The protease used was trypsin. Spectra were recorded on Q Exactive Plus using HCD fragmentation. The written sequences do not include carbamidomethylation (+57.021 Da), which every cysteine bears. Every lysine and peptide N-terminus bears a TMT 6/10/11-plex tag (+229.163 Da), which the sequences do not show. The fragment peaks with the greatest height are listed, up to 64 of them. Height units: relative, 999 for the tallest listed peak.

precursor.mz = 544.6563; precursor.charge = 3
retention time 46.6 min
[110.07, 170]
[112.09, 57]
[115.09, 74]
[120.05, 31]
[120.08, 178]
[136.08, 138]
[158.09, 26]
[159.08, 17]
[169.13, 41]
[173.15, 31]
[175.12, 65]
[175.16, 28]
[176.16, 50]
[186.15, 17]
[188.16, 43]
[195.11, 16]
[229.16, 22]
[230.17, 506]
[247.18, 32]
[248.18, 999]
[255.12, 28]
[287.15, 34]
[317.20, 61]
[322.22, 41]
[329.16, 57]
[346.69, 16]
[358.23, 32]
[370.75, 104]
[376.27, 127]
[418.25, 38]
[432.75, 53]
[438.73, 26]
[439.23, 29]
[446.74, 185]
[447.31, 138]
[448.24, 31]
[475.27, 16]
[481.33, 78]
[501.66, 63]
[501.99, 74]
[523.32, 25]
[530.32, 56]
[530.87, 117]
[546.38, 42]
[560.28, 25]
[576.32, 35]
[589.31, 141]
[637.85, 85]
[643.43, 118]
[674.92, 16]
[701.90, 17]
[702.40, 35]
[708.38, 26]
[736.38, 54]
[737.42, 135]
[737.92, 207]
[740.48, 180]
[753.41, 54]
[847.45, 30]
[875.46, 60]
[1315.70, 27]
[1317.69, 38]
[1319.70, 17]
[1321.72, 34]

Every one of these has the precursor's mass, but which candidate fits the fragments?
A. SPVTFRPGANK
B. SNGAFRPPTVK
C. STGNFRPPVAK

C, STGNFRPPVAK.

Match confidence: 99%
Assignments:
112.09  Imm-R-NH3
120.08  Imm-F
230.17  cleaved tag
317.20  b1
322.22  y4^2+
370.75  y5^2+
376.27  y1
418.25  b2
446.74  b6^2+
447.31  y2
475.27  b3
546.38  y3
589.31  b4
643.43  y4
708.38  a5
736.38  b5
740.48  y5
875.46  b6-NH3